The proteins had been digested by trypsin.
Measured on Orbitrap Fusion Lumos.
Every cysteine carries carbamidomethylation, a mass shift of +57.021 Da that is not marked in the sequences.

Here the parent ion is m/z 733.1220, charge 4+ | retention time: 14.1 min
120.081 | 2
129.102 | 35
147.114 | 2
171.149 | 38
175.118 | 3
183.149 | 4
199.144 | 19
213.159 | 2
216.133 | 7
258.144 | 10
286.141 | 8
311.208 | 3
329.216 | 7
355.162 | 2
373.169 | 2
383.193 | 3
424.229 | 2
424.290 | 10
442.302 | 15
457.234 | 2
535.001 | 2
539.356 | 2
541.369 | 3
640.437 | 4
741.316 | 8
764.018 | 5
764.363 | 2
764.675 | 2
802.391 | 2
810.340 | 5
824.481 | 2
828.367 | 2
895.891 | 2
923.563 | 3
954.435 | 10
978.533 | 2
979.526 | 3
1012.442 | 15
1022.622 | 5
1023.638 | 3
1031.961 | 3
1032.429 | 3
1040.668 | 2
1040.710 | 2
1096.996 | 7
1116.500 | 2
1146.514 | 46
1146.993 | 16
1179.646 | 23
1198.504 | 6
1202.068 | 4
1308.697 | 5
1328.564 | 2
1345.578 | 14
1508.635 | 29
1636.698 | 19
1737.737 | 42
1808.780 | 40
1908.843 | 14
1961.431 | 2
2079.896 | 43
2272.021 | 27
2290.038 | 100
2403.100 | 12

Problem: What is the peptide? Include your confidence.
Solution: VVLSKLPIGDVATQYFADRDMFCAGR (confidence 99%)

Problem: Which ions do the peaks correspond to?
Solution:
  120.081 immonium F
  171.149 a_2
  175.118 y_1
  199.144 b_2
  213.159 int VL
  216.133 int SK
  286.141 int IGD
  311.208 int LSK-H2O
  329.216 int LSK
  383.193 int PIGD
  442.302 int LSKL
  640.437 b_6
  741.316 y_6
  764.018 y_20^3
  810.340 y_13-NH3^2
  895.891 y_15-H2O^2
  954.435 y_16^2
  1012.442 y_8
  1022.622 b_10
  1096.996 y_19^2
  1198.504 y_10
  1202.068 y_21^2
  1328.564 y_11-NH3
  1345.578 y_11
  1508.635 y_12
  1636.698 y_13
  1737.737 y_14
  1808.780 y_15
  2079.896 y_18
  2272.021 y_20-H2O
  2290.038 y_20
  2403.100 y_21

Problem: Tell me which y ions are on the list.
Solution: y1, y6, y8, y10, y11, y12, y13, y14, y15, y16, y18, y19, y20 and y21.

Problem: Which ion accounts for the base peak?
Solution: The ion y_20 gives the peak at m/z 2290.038; it corresponds to the last 20 residues (PIGDVATQYFADRDMFCAGR), charge 1+.